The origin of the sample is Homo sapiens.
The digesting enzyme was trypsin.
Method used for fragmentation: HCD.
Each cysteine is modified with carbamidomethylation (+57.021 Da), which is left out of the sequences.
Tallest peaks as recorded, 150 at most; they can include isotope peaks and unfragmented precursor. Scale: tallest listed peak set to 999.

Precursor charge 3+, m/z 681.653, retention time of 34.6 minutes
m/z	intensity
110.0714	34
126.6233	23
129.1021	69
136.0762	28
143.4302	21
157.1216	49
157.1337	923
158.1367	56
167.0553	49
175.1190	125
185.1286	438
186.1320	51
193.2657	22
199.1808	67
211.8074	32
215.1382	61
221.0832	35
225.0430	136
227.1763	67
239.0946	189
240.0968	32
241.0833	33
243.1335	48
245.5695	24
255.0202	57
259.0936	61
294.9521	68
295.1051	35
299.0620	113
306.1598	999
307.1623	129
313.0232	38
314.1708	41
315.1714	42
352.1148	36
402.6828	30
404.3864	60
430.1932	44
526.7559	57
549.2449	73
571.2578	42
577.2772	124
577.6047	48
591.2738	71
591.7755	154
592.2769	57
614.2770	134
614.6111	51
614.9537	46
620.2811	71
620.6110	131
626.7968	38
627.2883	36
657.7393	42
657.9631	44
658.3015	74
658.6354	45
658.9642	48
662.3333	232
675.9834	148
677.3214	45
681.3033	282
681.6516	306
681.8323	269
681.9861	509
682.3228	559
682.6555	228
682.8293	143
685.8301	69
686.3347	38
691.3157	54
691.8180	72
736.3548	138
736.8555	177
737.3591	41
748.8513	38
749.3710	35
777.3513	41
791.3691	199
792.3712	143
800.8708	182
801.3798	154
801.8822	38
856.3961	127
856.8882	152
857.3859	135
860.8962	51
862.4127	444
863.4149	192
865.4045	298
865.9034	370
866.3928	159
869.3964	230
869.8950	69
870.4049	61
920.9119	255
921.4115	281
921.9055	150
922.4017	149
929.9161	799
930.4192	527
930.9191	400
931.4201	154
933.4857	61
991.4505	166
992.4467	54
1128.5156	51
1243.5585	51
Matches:
* ALEEETKNHEAQ[Deamidated]IQDMR | 0.99
Share of listed intensity explained: 77%
Bonds covered: 13 of 16
Neutral mass: 2041.937 Da
Order taken from the database: A1-L2, K7-N8, Q14-D15
Fragment ions: y(1) = 175.1190 | y(2) = 306.1598 | y(4) = 549.2449 | y(5) = 662.3333 | y(6) = 791.3691 | y(7) = 862.4127 | y(8) = 991.4505 | y(9) = 1128.5156 | y(11)(2+) = 685.8301 | y(12)(2+) = 736.3548 | y(13)(2+) = 800.8708 | y(14)(2+) = 865.4045 | y(15)(2+) = 929.9161 | y(15)(3+) = 620.2811 | b(2) = 185.1286 | b(3) = 314.1708 | b(9)(2+) = 526.7559 | b(10)(2+) = 591.2738 | b(11)(2+) = 626.7968 | b(12)(2+) = 691.3157 | b(15)(2+) = 869.3964 | y(11)-NH3(2+) = 677.3214 | y(14)-H2O(2+) = 856.3961 | y(14)-NH3(2+) = 856.8882 | y(15)-H2O(2+) = 920.9119 | b(15)-NH3(2+) = 860.8962 | a(2) = 157.1337 | precursor-NH3(3+) = 675.9834 | precursor(3+) = 681.6516 | internal LE-CO = 215.1382 | internal EE-H2O = 241.0833 | internal LE = 243.1335 | internal EE = 259.0936 | imm H = 110.0714 | a(2) 13C = 158.1367 | b(2) 13C = 186.1320 | y(2) 13C = 307.1623 | y(15)(3+) 13C = 620.6110 | precursor(3+) 13C = 681.9861 | precursor(3+) 13C2 = 682.3228 | precursor(3+) 13C3 = 682.6555 | y(11)(2+) 13C = 686.3347 | b(12)(2+) 13C = 691.8180 | y(12)(2+) 13C = 736.8555 | y(12)(2+) 13C2 = 737.3591 | y(6) 13C = 792.3712 | y(13)(2+) 13C = 801.3798 | y(13)(2+) 13C2 = 801.8822 | y(14)-NH3(2+) 13C = 857.3859 | y(7) 13C = 863.4149 | y(14)(2+) 13C = 865.9034 | b(15)(2+) 13C = 869.8950 | y(15)-H2O(2+) 13C = 921.4115 | y(15)-H2O(2+) 13C2 = 921.9055 | y(15)-H2O(2+) 13C3 = 922.4017 | y(15)(2+) 13C = 930.4192 | y(15)(2+) 13C2 = 930.9191 | y(15)(2+) 13C3 = 931.4201 | y(8) 13C = 992.4467